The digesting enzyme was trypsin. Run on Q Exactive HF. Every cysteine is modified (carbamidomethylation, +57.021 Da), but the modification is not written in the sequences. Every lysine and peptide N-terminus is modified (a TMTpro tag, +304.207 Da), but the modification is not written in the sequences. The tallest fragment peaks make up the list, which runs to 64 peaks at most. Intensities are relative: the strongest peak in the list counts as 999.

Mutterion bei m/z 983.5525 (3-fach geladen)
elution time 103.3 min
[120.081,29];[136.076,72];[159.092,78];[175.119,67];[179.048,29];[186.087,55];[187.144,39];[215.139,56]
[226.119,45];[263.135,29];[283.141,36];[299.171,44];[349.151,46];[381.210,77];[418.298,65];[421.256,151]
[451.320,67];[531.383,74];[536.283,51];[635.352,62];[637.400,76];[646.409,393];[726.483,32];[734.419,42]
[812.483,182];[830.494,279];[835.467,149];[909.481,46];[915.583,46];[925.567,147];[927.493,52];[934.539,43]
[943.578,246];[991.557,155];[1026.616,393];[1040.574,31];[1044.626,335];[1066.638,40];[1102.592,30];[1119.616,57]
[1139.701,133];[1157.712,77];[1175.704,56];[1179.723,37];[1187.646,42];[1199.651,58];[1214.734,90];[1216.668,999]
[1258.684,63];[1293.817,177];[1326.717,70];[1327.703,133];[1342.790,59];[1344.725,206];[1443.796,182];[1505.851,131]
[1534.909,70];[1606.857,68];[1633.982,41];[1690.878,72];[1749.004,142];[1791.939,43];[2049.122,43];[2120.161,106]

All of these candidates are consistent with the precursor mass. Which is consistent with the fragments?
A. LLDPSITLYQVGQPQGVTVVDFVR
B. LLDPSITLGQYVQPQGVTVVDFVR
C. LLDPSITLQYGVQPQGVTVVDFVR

LLDPSITLGQYVQPQGVTVVDFVR, candidate B. In terms of matched b and y ions, the counts are 19 for A, 24 for B and 21 for C.

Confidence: almost certain
Fragment ions:
m/z 120.081: imm. F
m/z 136.076: imm. Y
m/z 175.119: y1+
m/z 186.087: int. GQ
m/z 187.144: int. IT-CO
m/z 215.139: int. IT
m/z 226.119: int. QP
m/z 283.141: int. PQG
m/z 299.171: int. LGQ
m/z 349.151: int. GQY
m/z 418.298: b1+
m/z 421.256: y3+
m/z 531.383: b2+
m/z 536.283: y4+
m/z 635.352: y5+
m/z 646.409: b3+
m/z 734.419: y6+
m/z 812.483: b5-H2O+
m/z 830.494: b5+
m/z 835.467: y7+
m/z 915.583: a6+
m/z 925.567: b6-H2O+
m/z 934.539: y8+
m/z 943.578: b6+
m/z 991.557: y9+
m/z 1026.616: b7-H2O+
m/z 1044.626: b7+
m/z 1102.592: y10-NH3+
m/z 1119.616: y10+
m/z 1139.701: b8-H2O+
m/z 1157.712: b8+
m/z 1199.651: y11-NH3+
m/z 1214.734: b9+
m/z 1216.668: y11+
m/z 1326.717: y12-H2O+
m/z 1327.703: y12-NH3+
m/z 1342.790: b10+
m/z 1344.725: y12+
m/z 1443.796: y13+
m/z 1505.851: b11+
m/z 1606.857: y14+
m/z 1791.939: y16+